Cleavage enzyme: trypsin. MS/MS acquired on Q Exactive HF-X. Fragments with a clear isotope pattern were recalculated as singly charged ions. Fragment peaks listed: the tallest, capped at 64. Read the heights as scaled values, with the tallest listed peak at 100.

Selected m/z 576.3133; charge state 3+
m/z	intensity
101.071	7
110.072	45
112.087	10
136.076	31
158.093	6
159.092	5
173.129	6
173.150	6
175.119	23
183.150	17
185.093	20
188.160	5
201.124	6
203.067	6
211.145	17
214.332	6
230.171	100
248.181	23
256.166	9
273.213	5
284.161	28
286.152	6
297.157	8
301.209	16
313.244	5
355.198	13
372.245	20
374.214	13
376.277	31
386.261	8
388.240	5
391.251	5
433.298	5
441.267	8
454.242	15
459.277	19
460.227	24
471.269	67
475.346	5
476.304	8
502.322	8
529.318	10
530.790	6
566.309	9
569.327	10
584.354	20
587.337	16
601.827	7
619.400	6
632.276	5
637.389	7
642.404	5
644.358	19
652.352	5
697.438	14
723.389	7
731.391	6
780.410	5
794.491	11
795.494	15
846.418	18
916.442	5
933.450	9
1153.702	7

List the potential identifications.
(tmt)-AASQGSDSPLLPAQR
Match confidence: 99%

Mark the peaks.
whole tag 230.171; y_4 471.269; y_1 175.119; b_2 372.245; y_5 584.354; b_3 459.277; b_5 644.358; b_7 846.418; b_1 301.209; b_4 587.337; y_4-NH3 454.242; y_6 697.438; y_3 374.214; y_7 794.491; R-NH3 immonium 112.087; b_4-H2O 569.327; b_8 933.450; int(PAQ) 297.157; y_8^2 441.267; Q immonium 101.071; b_6 731.391; y_2-NH3 286.152; y_1-NH3 158.093; a_1 273.213

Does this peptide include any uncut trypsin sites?
No.

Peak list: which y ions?
y1, y3, y4, y5, y6, y7 and y8.